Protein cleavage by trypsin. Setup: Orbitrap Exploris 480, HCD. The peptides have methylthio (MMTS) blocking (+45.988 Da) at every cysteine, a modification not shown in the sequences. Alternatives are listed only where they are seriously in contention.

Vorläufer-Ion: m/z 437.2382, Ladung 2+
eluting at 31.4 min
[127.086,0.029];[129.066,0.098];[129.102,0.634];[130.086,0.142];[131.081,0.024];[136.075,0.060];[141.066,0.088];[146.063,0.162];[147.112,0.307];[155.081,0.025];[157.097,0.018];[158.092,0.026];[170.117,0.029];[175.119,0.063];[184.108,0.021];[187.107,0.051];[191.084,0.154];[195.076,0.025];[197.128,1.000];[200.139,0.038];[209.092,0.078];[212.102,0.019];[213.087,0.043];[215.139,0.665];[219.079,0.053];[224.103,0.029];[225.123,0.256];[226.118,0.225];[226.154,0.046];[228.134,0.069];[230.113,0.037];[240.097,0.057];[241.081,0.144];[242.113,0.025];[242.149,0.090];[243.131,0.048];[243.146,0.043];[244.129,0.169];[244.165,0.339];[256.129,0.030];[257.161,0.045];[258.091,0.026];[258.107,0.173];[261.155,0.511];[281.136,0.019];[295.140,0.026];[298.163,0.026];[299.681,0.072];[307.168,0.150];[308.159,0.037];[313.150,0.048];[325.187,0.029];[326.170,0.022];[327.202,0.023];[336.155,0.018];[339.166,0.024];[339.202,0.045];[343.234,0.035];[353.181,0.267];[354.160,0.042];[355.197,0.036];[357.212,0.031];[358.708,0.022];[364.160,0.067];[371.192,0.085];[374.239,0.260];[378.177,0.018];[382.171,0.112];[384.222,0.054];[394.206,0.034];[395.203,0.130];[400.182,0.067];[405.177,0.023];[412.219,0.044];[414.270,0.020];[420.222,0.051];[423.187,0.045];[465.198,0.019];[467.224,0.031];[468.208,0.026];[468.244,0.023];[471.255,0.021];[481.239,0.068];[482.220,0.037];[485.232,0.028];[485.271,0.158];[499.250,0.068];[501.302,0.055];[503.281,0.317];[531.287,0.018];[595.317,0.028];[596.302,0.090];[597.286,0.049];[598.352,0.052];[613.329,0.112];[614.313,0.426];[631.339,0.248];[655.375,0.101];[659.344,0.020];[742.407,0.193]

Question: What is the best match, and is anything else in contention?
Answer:
1. ELQELNK (99%)

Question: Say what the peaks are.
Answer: 147.11 y1, 261.16 y2, 374.24 y3, 503.28 y4, 631.34 y5, 243.13 b2, 371.19 b3, 129.10 y1-H2O, 130.09 y1-NH3, 243.15 y2-H2O, 244.13 y2-NH3, 357.21 y3-NH3, 485.27 y4-H2O, 614.31 y5-NH3, 307.17 y5-H2O(2+), 225.12 b2-H2O, 353.18 b3-H2O, 482.22 b4-H2O, 215.14 a2, 200.14 int LN-CO, 228.13 int LN, 230.11 int QE-CO, 240.10 int QE-H2O, 242.15 int LQ, 258.11 int QE, 485.23 int QELN